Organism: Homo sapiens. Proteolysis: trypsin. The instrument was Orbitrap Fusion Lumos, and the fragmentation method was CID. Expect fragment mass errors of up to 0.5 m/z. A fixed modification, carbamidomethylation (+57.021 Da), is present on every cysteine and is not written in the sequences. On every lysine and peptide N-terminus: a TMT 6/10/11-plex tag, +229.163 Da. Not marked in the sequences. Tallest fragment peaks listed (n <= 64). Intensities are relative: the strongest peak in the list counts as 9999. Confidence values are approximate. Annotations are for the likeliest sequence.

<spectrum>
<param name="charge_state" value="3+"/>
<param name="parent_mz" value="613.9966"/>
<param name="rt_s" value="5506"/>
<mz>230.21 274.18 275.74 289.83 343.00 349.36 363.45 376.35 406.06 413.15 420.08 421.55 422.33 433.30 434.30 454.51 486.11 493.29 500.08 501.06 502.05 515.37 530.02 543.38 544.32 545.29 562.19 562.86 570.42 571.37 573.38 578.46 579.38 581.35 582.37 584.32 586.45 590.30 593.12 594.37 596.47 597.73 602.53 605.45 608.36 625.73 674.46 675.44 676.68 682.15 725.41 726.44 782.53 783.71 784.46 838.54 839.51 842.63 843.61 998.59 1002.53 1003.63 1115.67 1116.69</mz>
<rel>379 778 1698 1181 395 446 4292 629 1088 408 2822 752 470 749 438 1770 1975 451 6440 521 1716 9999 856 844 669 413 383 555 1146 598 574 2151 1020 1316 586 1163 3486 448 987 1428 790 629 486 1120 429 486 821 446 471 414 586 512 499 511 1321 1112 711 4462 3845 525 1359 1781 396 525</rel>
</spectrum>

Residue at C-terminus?
That is arginine (R).

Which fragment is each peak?
274.18 y2; 573.38 y5; 674.46 y6; 842.63 y8; 1002.53 y9; 502.05 y9^2; 1115.67 y10; 578.46 b3; 289.83 b3^2; 725.41 b4; 363.45 b4^2; 838.54 b5; 420.08 b5^2; 998.59 b6; 500.08 b6^2 or y13^3; 579.38 b3+i; 675.44 y6+i; 839.51 b5+i

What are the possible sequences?
NPHFICPATIGEVR
Estimated confidence: secure
Close rivals: nothing close

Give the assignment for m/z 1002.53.
What appears at m/z 1002.53 is y9, namely the last 9 residues (CPATIGEVR), charge 1+.

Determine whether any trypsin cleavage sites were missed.
Count: 0.

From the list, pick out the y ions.
y2, y5, y6, y8, y9 and y10.

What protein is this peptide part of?
Polycomb protein SCMH1 (SCMH1, Q96GD3), residues 180 to 193.